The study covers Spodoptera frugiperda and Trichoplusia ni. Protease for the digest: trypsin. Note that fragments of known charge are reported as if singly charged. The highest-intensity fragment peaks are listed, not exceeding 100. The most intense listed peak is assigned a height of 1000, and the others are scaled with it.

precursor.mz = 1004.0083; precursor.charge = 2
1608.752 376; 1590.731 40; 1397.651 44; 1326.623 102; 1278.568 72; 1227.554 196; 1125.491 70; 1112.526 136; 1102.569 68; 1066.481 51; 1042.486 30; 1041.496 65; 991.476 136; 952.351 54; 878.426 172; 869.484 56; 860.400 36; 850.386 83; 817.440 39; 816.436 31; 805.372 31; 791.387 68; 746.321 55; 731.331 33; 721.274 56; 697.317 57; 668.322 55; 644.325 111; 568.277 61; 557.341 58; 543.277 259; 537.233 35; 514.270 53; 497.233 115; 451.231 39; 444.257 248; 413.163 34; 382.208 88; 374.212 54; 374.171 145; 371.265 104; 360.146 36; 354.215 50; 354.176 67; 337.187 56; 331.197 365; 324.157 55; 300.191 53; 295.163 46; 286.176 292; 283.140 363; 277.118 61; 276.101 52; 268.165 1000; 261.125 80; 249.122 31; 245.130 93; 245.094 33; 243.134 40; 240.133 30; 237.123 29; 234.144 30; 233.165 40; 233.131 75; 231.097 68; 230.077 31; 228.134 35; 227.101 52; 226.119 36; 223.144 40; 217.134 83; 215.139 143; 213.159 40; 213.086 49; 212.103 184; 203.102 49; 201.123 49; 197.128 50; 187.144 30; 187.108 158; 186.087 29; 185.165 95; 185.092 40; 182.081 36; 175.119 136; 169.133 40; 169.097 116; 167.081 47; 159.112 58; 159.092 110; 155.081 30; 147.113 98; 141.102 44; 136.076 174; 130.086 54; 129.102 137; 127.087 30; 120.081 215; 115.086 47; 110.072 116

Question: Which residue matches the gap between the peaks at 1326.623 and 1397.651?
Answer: A residue mass of 71.037, that of alanine (A), matches the observed gap of 71.028.

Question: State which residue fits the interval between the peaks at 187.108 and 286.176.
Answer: The distance between the peaks is 99.068, which fits the residue mass of valine (V), 99.068.

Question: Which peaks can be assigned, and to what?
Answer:
* 120.081 = immonium F
* 129.102 = y1-H2O
* 130.086 = y1-NH3
* 136.076 = immonium Y
* 147.113 = y1
* 159.112 = a2
* 167.081 = internal-PS-H2O
* 169.097 = b2-H2O
* 185.092 = internal-PS
* 185.165 = internal-VI-CO
* 186.087 = internal-NA
* 187.108 = b2
* 212.103 = internal-PN
* 213.086 = internal-PD
* 213.159 = internal-VI
* 234.144 = y2
* 249.122 = internal-FT
* 268.165 = b3-H2O
* 283.140 = internal-PNA
* 286.176 = b3
* 300.191 = internal-SVI
* 331.197 = y3
* 382.208 = internal-PNAV
* 497.233 = internal-PNAVD
* 543.277 = y5
* 644.325 = y6
* 791.387 = y7
* 878.426 = y8
* 1041.496 = y9
* 1112.526 = y10
* 1227.554 = y11
* 1326.623 = y12
* 1397.651 = y13
* 1590.731 = y15-H2O
* 1608.752 = y15

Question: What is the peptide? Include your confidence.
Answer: VSVIPNAVDAYSFTPDPSK
Est. probability: 0.99

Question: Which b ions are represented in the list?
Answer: b2 and b3.

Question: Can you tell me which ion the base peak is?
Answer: m/z 268.165 = b3-H2O; the first 3 residues (VSV), charge 1+ after loss of water.